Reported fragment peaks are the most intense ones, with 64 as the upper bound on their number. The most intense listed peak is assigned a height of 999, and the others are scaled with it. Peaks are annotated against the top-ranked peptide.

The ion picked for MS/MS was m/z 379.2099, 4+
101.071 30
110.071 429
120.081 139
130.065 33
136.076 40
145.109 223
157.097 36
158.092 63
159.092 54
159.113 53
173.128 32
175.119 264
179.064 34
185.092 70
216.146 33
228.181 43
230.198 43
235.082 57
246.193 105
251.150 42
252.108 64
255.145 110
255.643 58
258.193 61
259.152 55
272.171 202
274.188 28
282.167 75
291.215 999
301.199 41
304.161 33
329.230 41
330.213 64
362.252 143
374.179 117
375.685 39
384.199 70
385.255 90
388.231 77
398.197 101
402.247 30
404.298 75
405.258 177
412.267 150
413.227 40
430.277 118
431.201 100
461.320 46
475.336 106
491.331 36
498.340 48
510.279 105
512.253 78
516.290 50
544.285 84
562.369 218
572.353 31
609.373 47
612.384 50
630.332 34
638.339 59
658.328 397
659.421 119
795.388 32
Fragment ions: 291.215: y1 | 404.298: y2 | 491.331: y3 | 259.152: b1 | 374.179: b2 | 431.201: b3 | 544.285: b4 | 658.328: b5 | 795.388: b6 | 398.197: b6++ | 512.253: b8++ | 274.188: y1-NH3 | 516.290: a4 | 630.332: a5 | 110.071: imm. H | 145.109: tag ion
Suggested sequence: [iTRAQ4plex]-NDGLNHLDSLK[iTRAQ4plex] 0.99
Modified residues: an iTRAQ 4-plex tag on the N-terminus and an iTRAQ 4-plex tag on K11 | Formula: C59[13C]6H108N18[15N]2O21 | Precursor error: -2.3 ppm | Share of listed intensity explained: 44% | Peptide ends: one end was not made by the enzyme

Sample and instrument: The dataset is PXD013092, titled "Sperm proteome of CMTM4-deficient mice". The biological material was derived from Mus musculus. Sample conditions: material: sperm; itraq mix: Cmtm4 knockout and wild type. Proteolysis: trypsin. For these measurements the instrument was Q Exactive.